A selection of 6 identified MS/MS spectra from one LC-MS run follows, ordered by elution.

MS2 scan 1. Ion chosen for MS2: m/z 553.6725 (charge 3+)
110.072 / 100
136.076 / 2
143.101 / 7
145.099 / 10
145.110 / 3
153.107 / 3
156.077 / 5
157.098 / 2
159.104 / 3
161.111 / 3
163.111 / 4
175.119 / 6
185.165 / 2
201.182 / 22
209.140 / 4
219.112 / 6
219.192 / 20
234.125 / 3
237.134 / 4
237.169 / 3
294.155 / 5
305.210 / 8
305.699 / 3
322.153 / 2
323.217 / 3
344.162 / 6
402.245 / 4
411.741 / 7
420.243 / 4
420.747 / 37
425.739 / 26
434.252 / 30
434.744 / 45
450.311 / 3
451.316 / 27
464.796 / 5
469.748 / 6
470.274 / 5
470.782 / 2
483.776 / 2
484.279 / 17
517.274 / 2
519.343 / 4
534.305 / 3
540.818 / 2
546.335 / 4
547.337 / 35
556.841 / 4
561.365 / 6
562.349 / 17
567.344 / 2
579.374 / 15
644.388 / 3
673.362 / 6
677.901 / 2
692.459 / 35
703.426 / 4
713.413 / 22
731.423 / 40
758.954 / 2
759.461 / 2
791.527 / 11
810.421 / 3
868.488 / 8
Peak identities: 110.072: imm H, 209.140: int HV-CO, 237.134: int HV, 305.210: cleaved tag, 425.739: b5-H2O²⁺, 434.252: b1, 434.744: b5²⁺, 451.316: y1, 464.796: y5²⁺, 484.279: b6²⁺, 519.343: a2, 534.305: int PSHVL, 540.818: b7²⁺, 547.337: b2, 556.841: y7²⁺, 561.365: y2-H2O, 562.349: y2-NH3, 579.374: y2, 644.388: b3, 692.459: y3, 703.426: a4, 713.413: b4-H2O, 731.423: b4, 791.527: y4, 868.488: b5
Sequence: (itraq8)-EIPSHVLQK(itraq8), probability 99%
Calculated monoisotopic mass: 1657.9977 Da

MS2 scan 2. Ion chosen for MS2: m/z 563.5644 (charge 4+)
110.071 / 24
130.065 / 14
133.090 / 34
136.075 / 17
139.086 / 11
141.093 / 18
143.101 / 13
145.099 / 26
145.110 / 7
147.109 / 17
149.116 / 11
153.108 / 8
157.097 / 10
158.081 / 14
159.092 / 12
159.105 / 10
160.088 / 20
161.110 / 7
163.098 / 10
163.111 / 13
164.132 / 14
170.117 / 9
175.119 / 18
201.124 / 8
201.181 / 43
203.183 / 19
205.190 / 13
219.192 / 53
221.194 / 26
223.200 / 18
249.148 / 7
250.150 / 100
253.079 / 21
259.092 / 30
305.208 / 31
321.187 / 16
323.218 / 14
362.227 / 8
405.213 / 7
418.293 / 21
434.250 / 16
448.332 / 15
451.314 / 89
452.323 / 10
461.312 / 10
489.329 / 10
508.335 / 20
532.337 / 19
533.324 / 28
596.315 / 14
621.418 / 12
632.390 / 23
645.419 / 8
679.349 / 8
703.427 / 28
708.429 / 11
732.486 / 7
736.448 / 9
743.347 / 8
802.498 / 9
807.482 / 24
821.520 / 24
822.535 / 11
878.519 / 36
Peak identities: 434.250: b1, 451.314: y1, 533.324: b2, 632.390: b3, 703.427: b4, 732.486: y4, 802.498: b5
Sequence: (itraq8)-EVVAVTGDGTNDGPALK(itraq8), probability 90%
Calculated monoisotopic mass: 2250.2317 Da

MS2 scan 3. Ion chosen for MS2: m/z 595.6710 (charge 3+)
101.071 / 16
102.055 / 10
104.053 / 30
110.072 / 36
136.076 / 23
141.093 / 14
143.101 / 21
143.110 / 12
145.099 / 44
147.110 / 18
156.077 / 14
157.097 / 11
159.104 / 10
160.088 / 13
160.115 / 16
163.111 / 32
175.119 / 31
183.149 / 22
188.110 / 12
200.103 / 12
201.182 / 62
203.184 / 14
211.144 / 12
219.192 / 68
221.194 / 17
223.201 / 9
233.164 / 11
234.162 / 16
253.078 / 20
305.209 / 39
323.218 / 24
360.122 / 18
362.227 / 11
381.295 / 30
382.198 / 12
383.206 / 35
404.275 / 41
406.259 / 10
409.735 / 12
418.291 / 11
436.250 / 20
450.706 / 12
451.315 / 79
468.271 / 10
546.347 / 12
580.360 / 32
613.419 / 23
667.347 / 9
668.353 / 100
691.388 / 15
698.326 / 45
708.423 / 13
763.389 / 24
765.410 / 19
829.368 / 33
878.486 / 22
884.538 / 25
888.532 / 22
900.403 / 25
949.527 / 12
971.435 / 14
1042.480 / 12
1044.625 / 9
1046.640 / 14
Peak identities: 101.071: imm Q, 102.055: imm E, 305.209: cleaved tag, 406.259: b1, 409.735: y4-H2O²⁺, 451.315: y1, 580.360: y2, 668.353: b3, 691.388: y3-NH3, 708.423: y3, 765.410: b4, 878.486: b5, 949.527: b6
Sequence: (itraq8)-TFDPLAQQEK(itraq8), probability 99%
Calculated monoisotopic mass: 1783.9930 Da

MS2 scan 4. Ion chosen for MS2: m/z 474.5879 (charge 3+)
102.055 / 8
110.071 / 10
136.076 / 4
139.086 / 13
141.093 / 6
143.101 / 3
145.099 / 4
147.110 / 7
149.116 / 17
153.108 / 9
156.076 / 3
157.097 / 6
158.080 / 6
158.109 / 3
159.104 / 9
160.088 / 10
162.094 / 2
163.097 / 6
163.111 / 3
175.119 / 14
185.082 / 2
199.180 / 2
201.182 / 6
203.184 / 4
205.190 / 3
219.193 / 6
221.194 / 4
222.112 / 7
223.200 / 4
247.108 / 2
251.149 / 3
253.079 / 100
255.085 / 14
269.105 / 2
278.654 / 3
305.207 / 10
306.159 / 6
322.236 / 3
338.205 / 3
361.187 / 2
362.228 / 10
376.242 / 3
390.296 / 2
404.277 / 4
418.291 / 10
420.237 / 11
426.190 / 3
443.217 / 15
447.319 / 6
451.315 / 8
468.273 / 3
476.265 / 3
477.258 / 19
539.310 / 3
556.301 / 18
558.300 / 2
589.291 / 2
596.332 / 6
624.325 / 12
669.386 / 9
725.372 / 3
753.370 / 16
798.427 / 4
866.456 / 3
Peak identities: 102.055: imm E, 110.071: imm H, 175.119: y1, 222.112: y3²⁺, 278.654: y4²⁺, 306.159: y2, 420.237: b1, 426.190: y3-NH3, 443.217: y3, 477.258: b2, 556.301: y4, 596.332: a3, 624.325: b3, 669.386: y5, 725.372: a4, 753.370: b4, 798.427: y6, 866.456: b5
Sequence: (itraq8)-DGFEILHMR, probability 99%
Calculated monoisotopic mass: 1420.7440 Da

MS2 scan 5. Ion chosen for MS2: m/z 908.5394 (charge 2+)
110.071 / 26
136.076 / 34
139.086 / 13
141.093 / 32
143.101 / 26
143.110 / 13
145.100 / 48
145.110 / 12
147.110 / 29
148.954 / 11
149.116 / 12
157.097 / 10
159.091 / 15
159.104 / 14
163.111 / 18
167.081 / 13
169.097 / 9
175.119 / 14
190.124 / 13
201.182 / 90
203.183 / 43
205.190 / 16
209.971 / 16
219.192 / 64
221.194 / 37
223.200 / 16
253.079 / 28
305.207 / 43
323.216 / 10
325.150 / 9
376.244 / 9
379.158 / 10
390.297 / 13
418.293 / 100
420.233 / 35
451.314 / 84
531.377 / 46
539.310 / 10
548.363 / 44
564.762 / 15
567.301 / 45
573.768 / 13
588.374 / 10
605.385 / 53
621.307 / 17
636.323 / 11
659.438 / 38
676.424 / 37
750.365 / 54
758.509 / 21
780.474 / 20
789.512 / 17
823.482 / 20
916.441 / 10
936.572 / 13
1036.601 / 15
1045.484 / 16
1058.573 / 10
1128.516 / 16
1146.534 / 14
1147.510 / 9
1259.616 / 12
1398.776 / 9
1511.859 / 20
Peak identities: 136.076: imm Y, 390.297: a1, 418.293: b1, 451.314: y1, 531.377: b2, 659.438: b3, 676.424: y3-NH3, 758.509: b4, 780.474: y4, 1036.601: b6, 1058.573: y6, 1398.776: y9
Sequence: (itraq8)-LLQVYDSLEK(itraq8), probability 99%
Calculated monoisotopic mass: 1815.0603 Da

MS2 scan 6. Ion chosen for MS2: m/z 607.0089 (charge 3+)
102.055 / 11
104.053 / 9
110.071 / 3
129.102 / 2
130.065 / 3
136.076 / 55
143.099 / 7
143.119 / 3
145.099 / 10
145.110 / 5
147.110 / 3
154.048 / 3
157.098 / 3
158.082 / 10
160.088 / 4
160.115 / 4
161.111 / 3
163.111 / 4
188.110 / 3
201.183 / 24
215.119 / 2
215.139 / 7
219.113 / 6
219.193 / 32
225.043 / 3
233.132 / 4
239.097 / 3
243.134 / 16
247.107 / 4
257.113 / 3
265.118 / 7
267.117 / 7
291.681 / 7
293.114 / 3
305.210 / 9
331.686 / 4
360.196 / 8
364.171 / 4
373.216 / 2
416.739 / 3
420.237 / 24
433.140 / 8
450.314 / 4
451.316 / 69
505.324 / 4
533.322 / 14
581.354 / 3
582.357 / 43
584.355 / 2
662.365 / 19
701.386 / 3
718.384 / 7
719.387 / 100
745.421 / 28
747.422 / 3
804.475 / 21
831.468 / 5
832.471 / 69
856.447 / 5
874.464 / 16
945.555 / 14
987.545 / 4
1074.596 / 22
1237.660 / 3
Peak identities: 102.055: imm E, 104.053: imm M, 136.076: imm Y, 215.139: int LE-CO, 243.134: int LE, 265.118: int EY-CO, 291.681: y2²⁺, 293.114: int EY, 305.210: cleaved tag, 373.216: y3²⁺, 420.237: b1, 451.316: y1, 505.324: a2, 533.322: b2, 582.357: y2, 662.365: b3, 719.387: b4, 745.421: y3, 804.475: a5, 832.471: b5, 856.447: y4-H2O, 874.464: y4, 945.555: b6, 987.545: y5, 1074.596: b7, 1237.660: b8
Sequence: (itraq8)-DLEGIIEYMK(itraq8), probability 99%
Calculated monoisotopic mass: 1818.0058 Da

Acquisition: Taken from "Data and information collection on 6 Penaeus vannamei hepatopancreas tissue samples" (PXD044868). Sample source (organism): Penaeus vannamei. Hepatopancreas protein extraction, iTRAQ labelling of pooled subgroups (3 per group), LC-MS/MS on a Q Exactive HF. Sample details: material: hepatopancreas; treatment: white spot syndrome virus infection; time: 12 h post infection. For digestion, trypsin was used. For these measurements the instrument was Q Exactive HF.